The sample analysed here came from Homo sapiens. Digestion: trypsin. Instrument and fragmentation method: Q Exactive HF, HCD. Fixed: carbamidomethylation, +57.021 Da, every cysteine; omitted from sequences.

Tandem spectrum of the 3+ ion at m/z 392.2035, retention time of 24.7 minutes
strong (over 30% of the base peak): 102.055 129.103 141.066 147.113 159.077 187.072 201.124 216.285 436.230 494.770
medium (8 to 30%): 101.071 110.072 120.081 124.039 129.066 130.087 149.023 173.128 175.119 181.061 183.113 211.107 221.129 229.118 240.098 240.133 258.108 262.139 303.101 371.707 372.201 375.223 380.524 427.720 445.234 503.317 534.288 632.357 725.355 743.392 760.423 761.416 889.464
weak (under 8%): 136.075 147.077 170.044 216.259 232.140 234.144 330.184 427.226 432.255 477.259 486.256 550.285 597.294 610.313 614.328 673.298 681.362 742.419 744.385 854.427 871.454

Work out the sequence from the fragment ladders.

Precursor at m/z 392.2035 and 3+, hence neutral mass 1173.589 Da.

y series, read from the C-terminus, starting from water plus a proton (19.018):
y1 147.113: +128.095 = K
y2 262.139: +115.026 = D
y3 375.223: +113.084 = L/I
y4 503.317: +128.094 = K
y5 632.357: +129.040 = E
y6 760.423: +128.066 = Q
y7 889.464: +129.041 = E
Last y -> MH+ (whole peptide): 285.13 = perhaps E + R, or V + W (order unknown)

Result: {285.13}EQEKLDK, incomplete where a mass is shown. L = Leu or Ile.

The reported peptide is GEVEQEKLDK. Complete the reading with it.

285.13: GEV, 285.132 by calculation
The whole peptide comes to 1173.588 Da, against 1173.589 measured.

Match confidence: 99%
Fragment annotation: 147.113 [y1], 262.139 [y2], 375.223 [y3], 503.317 [y4], 632.357 [y5], 760.423 [y6], 889.464 [y7], 445.234 [y7++], 494.770 [y8++], 330.184 [y8+++], 187.072 [b2], 129.103 [y1-H2O], 130.087 [y1-NH3], 742.419 [y6-H2O], 743.392 [y6-NH3], 371.707 [y6-H2O++], 372.201 [y6-NH3++], 871.454 [y7-H2O], 436.230 [y7-H2O++], 486.256 [y8-NH3++], 550.285 [y9-H2O++], 159.077 [a2], 201.124 [int. EV-CO], 211.107 [int. EV-H2O], 229.118 [int. EV], 240.098 [int. EQ-H2O], 258.108 [int. EQ], 101.071 [Q immonium], 102.055 [E immonium]